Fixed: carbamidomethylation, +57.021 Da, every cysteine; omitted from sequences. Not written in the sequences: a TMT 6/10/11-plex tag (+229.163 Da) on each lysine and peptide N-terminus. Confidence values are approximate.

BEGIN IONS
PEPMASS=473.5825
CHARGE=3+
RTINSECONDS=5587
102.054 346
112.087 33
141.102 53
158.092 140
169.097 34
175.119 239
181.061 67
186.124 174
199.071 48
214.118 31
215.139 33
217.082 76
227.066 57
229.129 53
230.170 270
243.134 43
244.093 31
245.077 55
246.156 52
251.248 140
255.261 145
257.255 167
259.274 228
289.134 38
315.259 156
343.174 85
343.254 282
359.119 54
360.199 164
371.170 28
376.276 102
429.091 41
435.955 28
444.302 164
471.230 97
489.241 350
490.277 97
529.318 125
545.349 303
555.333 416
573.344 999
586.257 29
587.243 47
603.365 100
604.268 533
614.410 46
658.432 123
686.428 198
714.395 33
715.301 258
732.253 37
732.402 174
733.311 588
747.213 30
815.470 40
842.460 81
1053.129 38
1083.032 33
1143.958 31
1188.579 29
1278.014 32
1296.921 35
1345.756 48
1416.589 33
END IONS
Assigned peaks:
ion	m/z
immonium E	102.054
immonium R-NH3	112.087
y1-NH3	158.092
y1	175.119
int TL	215.139
int ED-CO	217.082
int ED-H2O	227.066
y2-NH3	229.129
tag ion	230.170
int LE	243.134
int EN	244.093
int ED	245.077
y2	246.156
a1	315.259
y3-NH3	343.174
b1	343.254
int DEN	359.119
y3	360.199
a2	444.302
y4-H2O	471.230
y4	489.241
a3	545.349
b3-H2O	555.333
b3	573.344
y5-H2O	586.257
y5-NH3	587.243
y5	604.268
a4	658.432
b4	686.428
y6-H2O	715.301
y6	733.311
b5	815.470
Proposed sequence: IETLEDENAR (98%)
PTMs: only the fixed ones
Formula: C56[13C]4H100N15[15N]O23
Error: +0.3 ppm
Intensity explained: 73%
Backbone bonds with an ion: 8 of 9
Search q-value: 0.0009
Species: Mytilus galloprovincialis

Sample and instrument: The origin of the sample is Mytilus galloprovincialis. Digestion protease: trypsin. The experiment used LTQ Orbitrap Elite as its mass spectrometer.